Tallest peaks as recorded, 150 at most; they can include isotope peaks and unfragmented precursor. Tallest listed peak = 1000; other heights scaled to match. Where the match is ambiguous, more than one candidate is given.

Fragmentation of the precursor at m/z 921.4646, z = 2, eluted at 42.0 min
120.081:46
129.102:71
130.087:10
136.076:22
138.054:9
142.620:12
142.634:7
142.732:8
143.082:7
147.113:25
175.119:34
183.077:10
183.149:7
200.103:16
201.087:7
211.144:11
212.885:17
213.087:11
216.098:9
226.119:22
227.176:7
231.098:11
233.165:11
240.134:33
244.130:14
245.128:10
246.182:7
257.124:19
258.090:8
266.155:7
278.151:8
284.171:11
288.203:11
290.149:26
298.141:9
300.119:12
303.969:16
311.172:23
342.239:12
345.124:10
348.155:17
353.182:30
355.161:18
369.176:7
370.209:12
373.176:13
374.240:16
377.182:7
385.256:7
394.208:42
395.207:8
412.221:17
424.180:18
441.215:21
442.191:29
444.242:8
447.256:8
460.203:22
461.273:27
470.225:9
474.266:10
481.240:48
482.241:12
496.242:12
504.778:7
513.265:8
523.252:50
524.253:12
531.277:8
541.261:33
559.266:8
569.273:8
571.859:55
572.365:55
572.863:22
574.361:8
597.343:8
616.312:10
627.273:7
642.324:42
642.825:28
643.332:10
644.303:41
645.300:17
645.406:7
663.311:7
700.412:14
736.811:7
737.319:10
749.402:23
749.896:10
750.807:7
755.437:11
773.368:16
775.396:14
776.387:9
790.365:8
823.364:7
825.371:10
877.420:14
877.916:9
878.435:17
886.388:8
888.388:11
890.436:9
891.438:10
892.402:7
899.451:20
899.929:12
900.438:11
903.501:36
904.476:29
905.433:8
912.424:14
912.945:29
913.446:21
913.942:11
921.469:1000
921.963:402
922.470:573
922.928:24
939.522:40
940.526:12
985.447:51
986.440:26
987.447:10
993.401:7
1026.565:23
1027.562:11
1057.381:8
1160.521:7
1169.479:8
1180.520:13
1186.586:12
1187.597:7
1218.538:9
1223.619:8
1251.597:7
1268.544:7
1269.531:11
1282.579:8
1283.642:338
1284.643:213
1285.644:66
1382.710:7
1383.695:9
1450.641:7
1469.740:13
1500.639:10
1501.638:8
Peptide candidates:
1. AATESVPC(+57.02)SPSPLAGEIR | confident, 99%
Mods: carbamidomethylation on C8
Calculated monoisotopic mass: 1840.8989 Da
Bonds covered: 12 of 17
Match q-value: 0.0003
Species: Homo sapiens
Neutral mass: 1840.915 Da
Identified fragments: b2 = 143.08, y1 = 175.12, b3-H2O = 226.12, b3 = 244.13, y2 = 288.20, int. PC(+57.02)S = 345.12, b4-H2O = 355.16, int. SPSP = 369.18, b4 = 373.18, b5-H2O = 442.19, b5 = 460.20, y4 = 474.27, y10-H2O++ = 504.78, a6 = 531.28, b6-H2O = 541.26, b6 = 559.27, y12++ = 642.32, y12++ 13C = 642.83, y12++ 13C2 = 643.33, y7 = 755.44, y17-NH3++ = 877.42, y17-NH3++ 13C = 877.92, parent-NH3++ = 912.95, parent-NH3++ 13C = 913.45, parent-NH3++ 13C2 = 913.94, y9 = 939.52, y9 13C = 940.53, y10 = 1026.57, y10 13C = 1027.56, y11 = 1186.59, y11 13C = 1187.60, y12 = 1283.64, y12 13C = 1284.64, y12 13C2 = 1285.64, y13 = 1382.71, y14 = 1469.74

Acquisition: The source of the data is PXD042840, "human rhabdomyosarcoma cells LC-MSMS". The sample was taken from Homo sapiens. Conditions of this sample: strain: RD cell line; EV-A71 strain H; material: cells; medium: DMEM with 2% FBS; treatment: EV-A71 infection + vehicle (PBS); dose: MOI 0.01; time: 24 h. Protease used: trypsin. The instrument in this experiment was Q Exactive HF; ions were fragmented by HCD.